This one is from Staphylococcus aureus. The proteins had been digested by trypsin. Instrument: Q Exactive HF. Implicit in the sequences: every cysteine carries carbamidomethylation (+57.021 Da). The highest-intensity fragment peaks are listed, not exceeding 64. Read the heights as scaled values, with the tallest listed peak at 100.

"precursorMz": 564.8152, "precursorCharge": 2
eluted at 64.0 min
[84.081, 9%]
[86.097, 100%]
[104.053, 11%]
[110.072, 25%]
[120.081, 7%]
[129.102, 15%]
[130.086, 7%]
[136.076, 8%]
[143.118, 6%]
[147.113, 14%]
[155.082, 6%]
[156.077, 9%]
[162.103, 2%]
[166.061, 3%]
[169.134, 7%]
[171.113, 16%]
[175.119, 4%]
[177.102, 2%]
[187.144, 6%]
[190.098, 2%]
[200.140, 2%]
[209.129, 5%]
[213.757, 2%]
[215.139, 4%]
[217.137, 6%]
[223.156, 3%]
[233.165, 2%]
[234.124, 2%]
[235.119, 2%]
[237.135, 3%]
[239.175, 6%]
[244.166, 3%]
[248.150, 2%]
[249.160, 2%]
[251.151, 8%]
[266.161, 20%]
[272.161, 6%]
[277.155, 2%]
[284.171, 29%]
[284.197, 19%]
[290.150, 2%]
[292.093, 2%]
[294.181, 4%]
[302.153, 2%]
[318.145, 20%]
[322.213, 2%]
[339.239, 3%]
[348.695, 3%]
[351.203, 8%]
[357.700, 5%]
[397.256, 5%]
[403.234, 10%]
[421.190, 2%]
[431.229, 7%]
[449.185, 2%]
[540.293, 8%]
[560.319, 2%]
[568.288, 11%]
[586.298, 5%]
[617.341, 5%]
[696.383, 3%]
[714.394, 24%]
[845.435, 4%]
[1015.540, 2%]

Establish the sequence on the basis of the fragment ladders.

Precursor m/z 564.8152 at 2+ works out to 1127.616 Da neutral mass.

The y series is read from the C-terminus and starts from water plus a proton (19.018):
y1 147.113: +128.095 = K
y2 284.171: +137.058 = H
y3 397.256: +113.085 = L/I
y4 560.319: +163.063 = Y
y5 617.341: +57.022 = G
y6 714.394: +97.053 = P
y7 845.435: +131.041 = M
y9 1015.540: +170.105 = possibly A + V, or G + L/I
Last y ion to MH+: 113.08 = L/I

Series: b; read from: N-terminus; start: a proton (1.007):
b2 171.113: +170.106 = possibly A + V, or G + L/I
b3 284.197: +113.084 = L/I

b 171.113 plus y 1015.540 differs from the neutral mass plus two protons by 57.02 = G

Assigned peptide IGIMPGYIHK, theoretical mass 1127.616 Da. The ladders do not distinguish L from I.

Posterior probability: 0.99
Identified fragments: {"Imm-L/I": 86.097, "y2": 284.171, "Imm-H": 110.072, "y6": 714.394, "int(PGY)": 318.145, "y2-H2O": 266.161, "b3": 284.197, "b2": 171.113, "y1-H2O": 129.102, "y1": 147.113, "Imm-M": 104.053, "int(PGYIH)": 568.288, "Imm-K-NH3": 84.081, "Imm-Y": 136.076, "int(IH)": 251.151, "int(PGYI)": 431.229, "y1-NH3": 130.086, "a2": 143.118, "int(PG)": 155.082, "y3": 397.256, "y6++": 357.700, "y5": 617.341, "y7": 845.435, "int(IH-CO)": 223.156, "int(YI-CO)": 249.160, "int(GIM)": 302.153, "int(YI)": 277.155, "int(MPGY)": 449.185, "y4": 560.319, "y9": 1015.540}